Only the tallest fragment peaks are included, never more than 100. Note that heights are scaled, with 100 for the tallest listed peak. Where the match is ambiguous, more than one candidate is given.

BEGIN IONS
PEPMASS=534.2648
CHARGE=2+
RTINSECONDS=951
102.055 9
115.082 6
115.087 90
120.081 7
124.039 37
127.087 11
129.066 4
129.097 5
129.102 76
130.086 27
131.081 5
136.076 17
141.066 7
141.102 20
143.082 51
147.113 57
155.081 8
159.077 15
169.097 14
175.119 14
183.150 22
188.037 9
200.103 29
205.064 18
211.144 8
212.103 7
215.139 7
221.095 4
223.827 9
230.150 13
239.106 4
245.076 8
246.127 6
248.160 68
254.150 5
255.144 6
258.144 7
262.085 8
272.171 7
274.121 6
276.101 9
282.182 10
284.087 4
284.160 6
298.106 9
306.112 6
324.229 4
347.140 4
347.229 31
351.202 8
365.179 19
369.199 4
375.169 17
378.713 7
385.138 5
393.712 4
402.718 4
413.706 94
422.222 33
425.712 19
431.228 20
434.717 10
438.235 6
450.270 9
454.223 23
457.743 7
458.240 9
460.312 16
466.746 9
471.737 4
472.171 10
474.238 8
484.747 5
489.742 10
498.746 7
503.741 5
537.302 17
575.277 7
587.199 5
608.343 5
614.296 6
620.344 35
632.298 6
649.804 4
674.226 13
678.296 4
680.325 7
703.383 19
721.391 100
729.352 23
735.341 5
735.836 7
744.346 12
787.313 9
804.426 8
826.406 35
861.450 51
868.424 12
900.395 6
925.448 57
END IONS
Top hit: AAGM(+15.99)TC(+57.02)IVTK 99%
Modifications: oxidation on M4 and carbamidomethylation on C6
Molecular formula: C43H78N12O15S2
Matched intensity: 55%
What each peak is:
y1 147.11
y2 248.16
y3 347.23
y4 460.31
y5 620.34
y6 721.39
y7 868.42
y7(2+) 434.72
y8 925.45
y9(2+) 498.75
b2 143.08
b3 200.10
b4 347.14
y1-H2O 129.10
y1-NH3 130.09
y2-H2O 230.15
y6-H2O 703.38
y7-CH4SO 804.43
y7-CH4SO(2+) 402.72
y7-H2O(2+) 425.71
y8-CH4SO 861.45
y8-H2O(2+) 454.22
y9-CH4SO(2+) 466.75
y9-H2O(2+) 489.74
a2 115.09
int(AG) 129.07
int(GM(+15.99)) 205.06
int(C(+57.02)I-CO) 246.13
int(TC(+57.02)) 262.09
int(C(+57.02)I) 274.12
int(AGM(+15.99)) 276.10
int(GM(+15.99)T) 306.11
int(TC(+57.02)I) 375.17
int(TC(+57.02)IV) 474.24

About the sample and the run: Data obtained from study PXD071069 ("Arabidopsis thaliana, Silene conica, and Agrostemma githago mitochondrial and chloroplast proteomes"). The study asks how loss of mitochondrial tRNA and ribosomal protein genes has reshaped the mitochondrial translation machinery, by comparing proteomes of purified mitochondria, purified chloroplasts and total leaf tissue across flowering plants with different mitochondrial gene content. Two biological replicates were taken per species and sample type. This subset holds the Arabidopsis thaliana purified chloroplast replicates. The digesting enzyme was trypsin. Instrument and fragmentation method: Q Exactive HF, HCD.